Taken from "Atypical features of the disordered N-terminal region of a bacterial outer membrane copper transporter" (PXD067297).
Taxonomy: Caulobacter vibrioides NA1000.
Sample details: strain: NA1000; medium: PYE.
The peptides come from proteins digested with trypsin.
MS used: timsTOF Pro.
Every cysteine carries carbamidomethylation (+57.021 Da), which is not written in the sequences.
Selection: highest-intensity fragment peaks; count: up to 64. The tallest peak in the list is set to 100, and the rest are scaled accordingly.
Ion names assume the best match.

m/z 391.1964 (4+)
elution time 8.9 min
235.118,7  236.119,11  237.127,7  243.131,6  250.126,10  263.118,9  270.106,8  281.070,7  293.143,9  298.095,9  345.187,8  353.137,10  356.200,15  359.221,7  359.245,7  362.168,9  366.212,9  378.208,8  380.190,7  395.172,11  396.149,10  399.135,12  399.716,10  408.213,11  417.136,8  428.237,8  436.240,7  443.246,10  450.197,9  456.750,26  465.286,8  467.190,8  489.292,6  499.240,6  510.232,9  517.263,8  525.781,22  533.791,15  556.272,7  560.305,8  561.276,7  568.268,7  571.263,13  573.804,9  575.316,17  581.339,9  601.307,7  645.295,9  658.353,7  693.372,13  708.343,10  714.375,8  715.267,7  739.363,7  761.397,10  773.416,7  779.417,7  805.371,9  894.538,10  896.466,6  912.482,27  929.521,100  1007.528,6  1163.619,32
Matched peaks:
* 345.19 = TRS internal
* 356.20 = y9(3+)
* 359.25 = y3
* 366.21 = y6(2+)
* 456.75 = y8-NH3(2+)
* 533.79 = y9(2+)
* 573.80 = y10-NH3(2+)
* 575.32 = y5
* 912.48 = y8-NH3
* 929.52 = y8
* 1163.62 = y10
Peptide call: TCHPHPTRSEALR - 0.99
Modifications: only the fixed ones
Chemical formula: C64H104N24O20S
Calculated monoisotopic mass: 1560.7579 Da
Error: -0.9 ppm
Backbone bonds with an ion: 6 of 12
Species: Caulobacter vibrioides
Measured neutral mass: 1560.756 Da
Order not shown by the fragments: T1-H3, P6-T7, S9-E10, A11-R13